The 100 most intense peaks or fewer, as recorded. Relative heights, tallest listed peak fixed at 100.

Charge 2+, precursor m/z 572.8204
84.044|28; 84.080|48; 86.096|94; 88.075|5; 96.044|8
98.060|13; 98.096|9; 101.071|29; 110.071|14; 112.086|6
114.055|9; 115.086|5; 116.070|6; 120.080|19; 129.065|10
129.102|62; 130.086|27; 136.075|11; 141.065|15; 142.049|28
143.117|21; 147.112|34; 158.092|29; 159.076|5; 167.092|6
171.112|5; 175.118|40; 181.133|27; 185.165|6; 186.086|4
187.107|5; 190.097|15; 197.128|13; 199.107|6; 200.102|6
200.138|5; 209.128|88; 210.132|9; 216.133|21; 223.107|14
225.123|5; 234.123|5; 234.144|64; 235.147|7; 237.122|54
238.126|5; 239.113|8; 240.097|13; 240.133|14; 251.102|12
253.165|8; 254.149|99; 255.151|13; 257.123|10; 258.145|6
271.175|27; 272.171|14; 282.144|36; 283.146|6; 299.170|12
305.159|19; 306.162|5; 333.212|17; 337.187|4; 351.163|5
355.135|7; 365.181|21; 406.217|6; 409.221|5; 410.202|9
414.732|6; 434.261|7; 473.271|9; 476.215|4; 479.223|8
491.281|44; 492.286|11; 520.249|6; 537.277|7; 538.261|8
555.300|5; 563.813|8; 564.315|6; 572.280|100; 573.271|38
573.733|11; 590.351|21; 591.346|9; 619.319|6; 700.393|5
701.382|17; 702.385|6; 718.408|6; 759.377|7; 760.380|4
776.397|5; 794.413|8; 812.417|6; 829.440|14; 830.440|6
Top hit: [Carbamidomethyl]-QLQQVGTVSK, probability 0.75
Observed mass: 1143.626 Da
Explained peaks:
  147.112 y1 +K
  234.144 y2 +S
  333.212 y3 +V
  434.261 y4 +T
  491.281 y5 +G
  590.351 y6 +V
  718.408 y7 +Q
  186.086 b1 +[Carbamidomethyl]-Q
  299.170 b2 +L
  812.417 b7
  129.102 y1-H2O
  130.086 y1-NH3
  216.133 y2-H2O
  473.271 y5-H2O
  700.393 y7-H2O
  701.382 y7-NH3
  829.440 y8-NH3
  414.732 y8-H2O 2+
  282.144 b2-NH3
  409.221 b3-H2O
  410.202 b3-NH3
  537.277 b4-H2O
  538.261 b4-NH3
  794.413 b7-H2O
  158.092 a1
  271.175 a2
  563.813 precursor-H2O 2+
  240.133 internal VGT-H2O
  258.145 internal VGT
  84.044 immonium Q-NH3
  84.080 immonium K-NH3
  86.096 immonium L/I
  101.071 immonium Q
  235.147 y2 13C
  283.146 b2-NH3 13C
  492.286 y5 13C
  564.315 precursor-H2O 2+ 13C
  702.385 y7-NH3 13C
  830.440 y8-NH3 13C

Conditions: Sample details: genotype: wild type. Peptides were produced with trypsin as the protease. Peptide fragmentation: HCD.